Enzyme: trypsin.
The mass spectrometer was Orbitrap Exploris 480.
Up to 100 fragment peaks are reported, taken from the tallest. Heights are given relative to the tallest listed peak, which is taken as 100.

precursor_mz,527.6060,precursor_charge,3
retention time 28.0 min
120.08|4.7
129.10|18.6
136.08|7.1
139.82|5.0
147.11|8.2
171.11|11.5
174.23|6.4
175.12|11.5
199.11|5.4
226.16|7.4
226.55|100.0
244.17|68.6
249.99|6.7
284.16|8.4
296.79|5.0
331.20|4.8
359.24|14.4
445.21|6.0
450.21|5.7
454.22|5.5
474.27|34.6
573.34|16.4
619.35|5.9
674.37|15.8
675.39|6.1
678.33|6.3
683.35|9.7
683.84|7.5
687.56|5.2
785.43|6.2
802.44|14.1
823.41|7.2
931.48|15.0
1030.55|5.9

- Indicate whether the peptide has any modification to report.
  No, nothing to report.

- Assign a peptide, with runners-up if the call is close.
  - TPQSHVEQTVDLAR	firm, 99%

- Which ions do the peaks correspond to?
  a2 (171.11); y1 (175.12); b2 (199.11); y3 (359.24); b8-H2O++ (445.21); int PQSH (450.21); b8++ (454.22); y4 (474.27); y5 (573.34); y6 (674.37); y12-NH3++ (683.35); y7-NH3 (785.43); y7 (802.44); y8 (931.48); y9 (1030.55)

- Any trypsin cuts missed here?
  Zero missed sites.

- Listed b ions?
  b2 and b8.

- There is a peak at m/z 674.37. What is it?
  m/z 674.37: y6, the last 6 residues (TVDLAR), charge 1+.

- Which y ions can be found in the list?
  y1, y3, y4, y5, y6, y7, y8 and y9.